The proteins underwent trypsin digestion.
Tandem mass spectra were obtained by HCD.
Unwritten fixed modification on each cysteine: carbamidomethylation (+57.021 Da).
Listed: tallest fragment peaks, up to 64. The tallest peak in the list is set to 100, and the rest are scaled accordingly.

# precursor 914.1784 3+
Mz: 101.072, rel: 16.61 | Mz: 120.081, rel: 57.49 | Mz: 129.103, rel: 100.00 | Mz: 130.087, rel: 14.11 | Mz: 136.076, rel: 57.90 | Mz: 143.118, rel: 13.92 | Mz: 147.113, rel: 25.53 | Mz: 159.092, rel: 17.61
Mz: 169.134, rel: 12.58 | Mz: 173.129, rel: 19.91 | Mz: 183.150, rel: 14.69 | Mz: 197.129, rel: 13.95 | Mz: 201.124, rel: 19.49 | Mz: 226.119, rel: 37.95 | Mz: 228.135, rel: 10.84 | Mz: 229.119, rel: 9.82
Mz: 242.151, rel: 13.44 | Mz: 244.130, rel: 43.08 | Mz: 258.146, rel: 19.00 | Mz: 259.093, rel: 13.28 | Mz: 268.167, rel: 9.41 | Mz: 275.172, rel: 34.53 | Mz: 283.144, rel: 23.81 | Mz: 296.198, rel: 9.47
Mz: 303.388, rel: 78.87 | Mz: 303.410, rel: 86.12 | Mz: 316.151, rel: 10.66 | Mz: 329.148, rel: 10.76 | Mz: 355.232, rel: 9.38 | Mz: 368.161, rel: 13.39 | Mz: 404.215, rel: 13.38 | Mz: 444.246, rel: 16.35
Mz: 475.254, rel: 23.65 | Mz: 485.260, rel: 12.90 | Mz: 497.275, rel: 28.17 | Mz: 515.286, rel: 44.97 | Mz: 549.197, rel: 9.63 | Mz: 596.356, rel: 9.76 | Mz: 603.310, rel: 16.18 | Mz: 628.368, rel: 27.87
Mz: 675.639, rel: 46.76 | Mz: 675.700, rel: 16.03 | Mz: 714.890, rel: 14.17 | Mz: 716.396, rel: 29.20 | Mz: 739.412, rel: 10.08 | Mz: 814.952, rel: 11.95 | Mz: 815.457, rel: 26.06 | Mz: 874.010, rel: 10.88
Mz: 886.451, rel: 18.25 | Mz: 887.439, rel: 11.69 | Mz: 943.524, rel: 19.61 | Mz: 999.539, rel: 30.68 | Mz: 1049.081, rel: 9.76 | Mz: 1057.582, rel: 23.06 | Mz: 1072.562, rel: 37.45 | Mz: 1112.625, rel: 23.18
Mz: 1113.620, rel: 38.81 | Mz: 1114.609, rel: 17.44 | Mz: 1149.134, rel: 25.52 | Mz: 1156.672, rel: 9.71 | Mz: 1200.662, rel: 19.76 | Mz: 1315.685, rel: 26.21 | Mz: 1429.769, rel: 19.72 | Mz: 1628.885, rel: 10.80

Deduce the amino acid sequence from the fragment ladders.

The neutral mass calculated from the precursor m/z 914.1784 and charge 3+ is 2739.513 Da.

y ions in order from the C-terminus, measured from water plus a proton (19.018):
y1 147.113: +128.095 = K
y2 275.172: +128.059 = Q
y3 404.215: +129.043 = E
y4 475.254: +71.039 = A
y5 603.310: +128.056 = Q
y6 716.396: +113.086 = L/I
y7 815.457: +99.061 = V
y8 943.524: +128.067 = Q
y9 1072.562: +129.038 = E
y10 1200.662: +128.100 = K
y11 1315.685: +115.023 = D
y ion 1628.885: +313.200 = a gap that this step does not resolve
Step from the final y ion to the whole peptide (MH+): 1111.64 = a gap that this step does not resolve

b series, N-terminal end first, starting from the mass of a proton (1.007):
b2 201.124: +200.117 = a gap (could be L/I + S, or T + V, in either order)
b3 316.151: +115.027 = D
b4 444.246: +128.095 = K
b5 515.286: +71.040 = A
b6 628.368: +113.082 = L/I
b8 886.451: +258.083 = a mass that would fit E + E
b9 999.539: +113.088 = L/I
b10 1112.625: +113.086 = L/I

Together the steps give [200.117]DKAL[258.083]LL[313.200]DKEQVLQAEQK, with each open stretch written as its mass. L = Leu or Ile.

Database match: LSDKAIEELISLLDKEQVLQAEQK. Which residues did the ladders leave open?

Gap 200.117 -> LS (200.116)
Gap 258.083 -> EE (258.085)
Gap 313.200 -> SLL (313.200)
The whole peptide comes to 2739.491 Da, against 2739.513 measured.

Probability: 99%
Interpreted peaks: 147.113 = y1, 275.172 = y2, 404.215 = y3, 475.254 = y4, 603.310 = y5, 716.396 = y6, 815.457 = y7, 943.524 = y8, 1072.562 = y9, 1200.662 = y10, 1315.685 = y11, 714.890 = y12^2, 1628.885 = y14, 814.952 = y14^2, 1113.620 = y19^2, 1149.134 = y20^2, 201.124 = b2, 316.151 = b3, 444.246 = b4, 515.286 = b5, 258.146 = b5^2, 628.368 = b6, 886.451 = b8, 999.539 = b9, 1112.625 = b10, 129.103 = y1-H2O, 130.087 = y1-NH3, 497.275 = b5-H2O, 173.129 = a2, 228.135 = internal QV, 229.119 = internal LD, 242.151 = internal LQ, 244.130 = internal DK, 259.093 = internal EE, 329.148 = internal QAE, 485.260 = internal IEEL, 101.072 = immonium Q